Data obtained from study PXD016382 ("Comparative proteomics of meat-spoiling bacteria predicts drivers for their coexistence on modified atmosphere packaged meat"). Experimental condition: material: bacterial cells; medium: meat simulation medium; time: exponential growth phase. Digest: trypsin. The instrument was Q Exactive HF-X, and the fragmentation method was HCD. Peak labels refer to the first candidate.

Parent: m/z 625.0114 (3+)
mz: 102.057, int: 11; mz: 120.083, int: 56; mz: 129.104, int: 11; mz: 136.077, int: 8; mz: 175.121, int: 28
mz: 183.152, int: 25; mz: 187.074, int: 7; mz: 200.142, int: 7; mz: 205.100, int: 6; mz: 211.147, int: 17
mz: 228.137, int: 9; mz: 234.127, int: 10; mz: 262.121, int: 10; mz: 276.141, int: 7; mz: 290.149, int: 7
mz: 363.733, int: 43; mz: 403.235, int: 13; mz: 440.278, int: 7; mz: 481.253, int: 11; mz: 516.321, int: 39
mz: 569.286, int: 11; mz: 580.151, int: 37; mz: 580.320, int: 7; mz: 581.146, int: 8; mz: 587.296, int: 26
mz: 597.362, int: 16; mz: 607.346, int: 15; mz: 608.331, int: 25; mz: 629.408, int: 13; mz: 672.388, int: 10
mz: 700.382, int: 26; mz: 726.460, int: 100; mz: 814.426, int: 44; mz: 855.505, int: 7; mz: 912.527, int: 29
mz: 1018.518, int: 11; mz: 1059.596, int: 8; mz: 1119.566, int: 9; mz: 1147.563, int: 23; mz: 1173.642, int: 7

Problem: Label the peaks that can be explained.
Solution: y1 = 175.12 | y2 = 290.15 | y3 = 403.24 | y4 = 516.32 | y5 = 629.41 | y6 = 726.46 | y6++ = 363.73 | y7 = 855.51 | y8 = 912.53 | y9 = 1059.60 | y10 = 1173.64 | b5 = 587.30 | b6 = 700.38 | b7 = 814.43 | b8++ = 481.25 | b9 = 1018.52 | b10 = 1147.56 | b5-H2O = 569.29 | a6 = 672.39 | a10 = 1119.57 | internal PI-CO = 183.15 | internal GE = 187.07 | internal IN-CO = 200.14 | internal FG = 205.10 | internal PI = 211.15 | internal IN = 228.14 | internal NF-CO = 234.13 | internal NF = 262.12 | imm E = 102.06 | imm F = 120.08

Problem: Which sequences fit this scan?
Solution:
- RNNTTINFGEPIIIDR (confidence 0.99)

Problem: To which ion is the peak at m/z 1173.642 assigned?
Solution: m/z 1173.642 is due to y10, that is, the last 10 residues (NFGEPIIIDR), charge 1+.

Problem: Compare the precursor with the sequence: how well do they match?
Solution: The theoretical value, m/z 625.0024, yields a relative error of +14.4 ppm.